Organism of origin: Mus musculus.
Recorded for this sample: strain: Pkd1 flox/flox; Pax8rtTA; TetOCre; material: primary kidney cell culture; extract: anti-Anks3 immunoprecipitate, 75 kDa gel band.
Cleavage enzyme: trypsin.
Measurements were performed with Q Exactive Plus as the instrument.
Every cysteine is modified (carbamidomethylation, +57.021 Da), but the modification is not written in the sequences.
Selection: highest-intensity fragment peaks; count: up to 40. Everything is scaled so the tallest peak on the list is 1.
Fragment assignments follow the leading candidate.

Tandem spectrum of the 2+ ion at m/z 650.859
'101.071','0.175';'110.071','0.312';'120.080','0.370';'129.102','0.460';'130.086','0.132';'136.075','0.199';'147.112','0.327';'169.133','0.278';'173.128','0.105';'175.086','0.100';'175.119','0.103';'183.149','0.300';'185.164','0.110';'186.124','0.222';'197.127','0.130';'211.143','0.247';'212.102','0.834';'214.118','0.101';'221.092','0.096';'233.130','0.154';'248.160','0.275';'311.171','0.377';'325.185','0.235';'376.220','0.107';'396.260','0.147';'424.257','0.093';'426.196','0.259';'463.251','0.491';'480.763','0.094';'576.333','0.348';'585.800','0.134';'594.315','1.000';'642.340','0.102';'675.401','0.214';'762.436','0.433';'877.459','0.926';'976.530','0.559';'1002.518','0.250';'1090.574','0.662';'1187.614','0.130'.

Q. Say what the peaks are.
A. 147.112: y1 +K, 248.160: y2 +T, 376.220: y3 +Q, 463.251: y4 +S, 576.333: y5 +L, 675.401: y6 +V, 762.436: y7 +S, 877.459: y8 +D, 976.530: y9 +V, 1090.574: y10 +N, 1187.614: y11 +P, 594.315: y11 2+, 211.143: b2 +LP, 325.185: b3 +N, 424.257: b4 +V, 129.102: y1-H2O, 130.086: y1-NH3, 585.800: y11-NH3 2+, 183.149: a2, 396.260: a4, 642.340: p-NH3 2+, 186.124: internal NV-CO, 212.102: internal PN, 214.118: internal NV, 311.171: internal PNV, 426.196: internal PNVD, 101.071: Imm-Q

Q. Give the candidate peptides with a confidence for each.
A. LPNVDSVLSQTK
Assignment confidence: confident, 99%

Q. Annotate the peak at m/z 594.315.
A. For m/z 594.315, the assignment is y11 2+: the last 11 residues (PNVDSVLSQTK), charge 2+.

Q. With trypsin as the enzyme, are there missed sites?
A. Missed cleavages: none.

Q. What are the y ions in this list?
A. y1, y2, y3, y4, y5, y6, y7, y8, y9, y10 and y11.

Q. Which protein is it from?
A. Laminin subunit beta-3 (Lamb3, Q61087), residues 938 to 949.